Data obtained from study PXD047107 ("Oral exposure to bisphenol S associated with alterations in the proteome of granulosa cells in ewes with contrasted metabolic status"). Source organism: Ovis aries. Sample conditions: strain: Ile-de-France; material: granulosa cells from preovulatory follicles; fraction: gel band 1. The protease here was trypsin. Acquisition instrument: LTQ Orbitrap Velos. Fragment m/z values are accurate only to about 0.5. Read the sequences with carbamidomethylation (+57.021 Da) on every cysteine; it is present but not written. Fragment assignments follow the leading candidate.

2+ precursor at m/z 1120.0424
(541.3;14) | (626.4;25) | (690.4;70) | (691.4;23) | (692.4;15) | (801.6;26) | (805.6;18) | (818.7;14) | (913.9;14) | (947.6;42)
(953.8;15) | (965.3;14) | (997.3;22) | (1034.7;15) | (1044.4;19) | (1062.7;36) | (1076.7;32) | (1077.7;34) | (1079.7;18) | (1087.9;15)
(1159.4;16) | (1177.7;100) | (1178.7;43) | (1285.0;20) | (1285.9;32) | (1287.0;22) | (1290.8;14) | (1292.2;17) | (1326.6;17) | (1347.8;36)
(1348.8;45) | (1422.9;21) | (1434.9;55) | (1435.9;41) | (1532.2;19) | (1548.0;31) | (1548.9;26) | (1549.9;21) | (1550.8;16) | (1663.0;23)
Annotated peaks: 690.4 y6, 818.7 y7, 947.6 y8, 1076.7 y9, 1177.7 y10, 1290.8 y11, 1347.8 y12, 1434.9 y13, 1548.0 y14, 1663.0 y15, 953.8 y18^2+, 997.3 y19^2+, 805.6 b8, 1062.7 b11, 1549.9 b15, 801.6 y7-NH3, 1034.7 a11, 691.4 y6 iso1, 1178.7 y10 iso1, 1435.9 y13 iso1, 1548.9 y14 iso1, 1550.8 b15 iso1
Best match: VFSN[Deamidated]GADLSGITEEQPLM[Oxidation]VSK
Estimated confidence: high, 90%
Modifications: deamidation on N4 and oxidation on M18
Calculated monoisotopic mass: 2238.0726 Da
Precursor error: -1.0 ppm
Matched intensity: 66%